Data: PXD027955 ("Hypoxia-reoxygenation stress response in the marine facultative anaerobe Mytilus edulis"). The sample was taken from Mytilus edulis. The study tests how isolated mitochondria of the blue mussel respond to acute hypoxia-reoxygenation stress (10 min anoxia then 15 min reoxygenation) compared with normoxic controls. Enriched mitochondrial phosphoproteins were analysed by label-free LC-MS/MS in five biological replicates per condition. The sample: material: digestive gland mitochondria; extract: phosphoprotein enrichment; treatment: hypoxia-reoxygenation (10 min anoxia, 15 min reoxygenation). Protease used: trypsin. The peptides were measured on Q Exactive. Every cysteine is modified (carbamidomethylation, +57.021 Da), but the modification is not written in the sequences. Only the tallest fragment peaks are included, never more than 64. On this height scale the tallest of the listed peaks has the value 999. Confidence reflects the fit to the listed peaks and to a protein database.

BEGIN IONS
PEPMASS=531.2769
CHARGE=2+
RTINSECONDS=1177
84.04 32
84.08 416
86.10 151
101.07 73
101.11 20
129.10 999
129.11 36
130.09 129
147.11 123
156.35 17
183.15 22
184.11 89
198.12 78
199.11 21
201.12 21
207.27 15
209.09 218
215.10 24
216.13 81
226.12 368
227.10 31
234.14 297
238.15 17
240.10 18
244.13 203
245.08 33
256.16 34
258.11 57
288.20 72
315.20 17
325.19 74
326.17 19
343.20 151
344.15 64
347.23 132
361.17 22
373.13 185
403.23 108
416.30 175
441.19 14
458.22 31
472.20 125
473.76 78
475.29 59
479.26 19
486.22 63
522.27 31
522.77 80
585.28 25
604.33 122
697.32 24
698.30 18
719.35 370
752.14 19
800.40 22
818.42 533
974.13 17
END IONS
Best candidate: DKVDEQISK (0.99)
Formula: C44H76N12O18 | Precursor error: -0.8 ppm | Bond coverage: 8 of 8 | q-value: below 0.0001 | Source protein: Tetraspanin (MEDL_50794, A0A8S3TXL2) | Location: 108-116 | Order not shown by the fragments: none
What each peak is:
* 84.04 = immonium E-H2O
* 84.08 = immonium K-NH3
* 86.10 = immonium L/I
* 101.07 = immonium Q
* 101.11 = immonium K
* 129.10 = y1-H2O
* 130.09 = y1-NH3
* 147.11 = y1
* 201.12 = internal IS
* 215.10 = internal VD
* 216.13 = a2
* 226.12 = b2-H2O
* 227.10 = b2-NH3
* 234.14 = y2
* 240.10 = internal EQ-H2O
* 244.13 = b2
* 245.08 = internal DE
* 258.11 = internal EQ
* 315.20 = a3
* 325.19 = b3-H2O
* 326.17 = b3-NH3
* 343.20 = b3
* 344.15 = internal VDE
* 347.23 = y3
* 373.13 = internal DEQ
* 458.22 = b4
* 472.20 = internal VDEQ
* 473.76 = y8++
* 475.29 = y4
* 486.22 = internal DEQI
* 522.27 = precursor-H2O++
* 522.77 = precursor-NH3++
* 604.33 = y5
* 697.32 = b6-H2O
* 698.30 = b6-NH3
* 719.35 = y6
* 818.42 = y7